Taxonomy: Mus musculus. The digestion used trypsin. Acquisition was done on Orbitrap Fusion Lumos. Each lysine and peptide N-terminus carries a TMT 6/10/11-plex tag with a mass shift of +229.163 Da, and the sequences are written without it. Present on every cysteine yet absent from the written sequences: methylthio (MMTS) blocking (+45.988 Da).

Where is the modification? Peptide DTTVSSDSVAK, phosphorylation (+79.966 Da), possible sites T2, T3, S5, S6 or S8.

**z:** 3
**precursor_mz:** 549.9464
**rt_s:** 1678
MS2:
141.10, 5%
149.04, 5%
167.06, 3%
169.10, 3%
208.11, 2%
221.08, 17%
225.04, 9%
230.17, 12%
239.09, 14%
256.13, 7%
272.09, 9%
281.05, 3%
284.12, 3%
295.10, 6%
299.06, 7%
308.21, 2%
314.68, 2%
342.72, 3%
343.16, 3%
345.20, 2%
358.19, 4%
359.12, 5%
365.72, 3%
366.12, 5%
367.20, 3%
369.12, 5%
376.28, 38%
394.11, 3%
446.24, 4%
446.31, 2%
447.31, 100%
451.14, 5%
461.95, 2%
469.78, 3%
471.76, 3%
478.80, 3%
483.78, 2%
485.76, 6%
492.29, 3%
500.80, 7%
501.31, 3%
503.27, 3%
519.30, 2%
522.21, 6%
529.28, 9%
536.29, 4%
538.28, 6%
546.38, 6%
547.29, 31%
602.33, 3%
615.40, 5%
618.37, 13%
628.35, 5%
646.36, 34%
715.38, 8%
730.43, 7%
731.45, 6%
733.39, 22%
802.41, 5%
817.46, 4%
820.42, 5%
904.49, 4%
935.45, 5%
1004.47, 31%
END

Position of the modification: S8. Written out: DTTVSSDS(+79.97)VAK. A modification at S8 accounts for b6 at 820.42 and b7 at 935.45, whereas one at S6 does not. Placement on S8 fits b5 at 733.39, b6 at 820.42 and b7 at 935.45; placement on S5 does not. S8 fits b3 at 547.29, b4 at 646.36 and b5 at 733.39; the alternative, T3, fails to.

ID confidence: 99%
Annotation: 447.31 = y2 | 376.28 = y1 | 646.36 = b4 | 1004.47 = b8-H3PO4 | 547.29 = b3 | 733.39 = b5 | 618.37 = a4 | 230.17 = intact tag | 529.28 = b3-H2O | 715.38 = b5-H2O | 730.43 = y5-H3PO4 | 546.38 = y3 | 820.42 = b6 | 628.35 = b4-H2O | 935.45 = b7 | 615.40 = y4-H3PO4 | 802.41 = b6-H2O | 446.24 = b2 | 904.49 = y7-H3PO4 | 817.46 = y6-H3PO4 | 365.72 = y5-H3PO4 2+ | 519.30 = a3 | 345.20 = b1 | 308.21 = y4-H3PO4 2+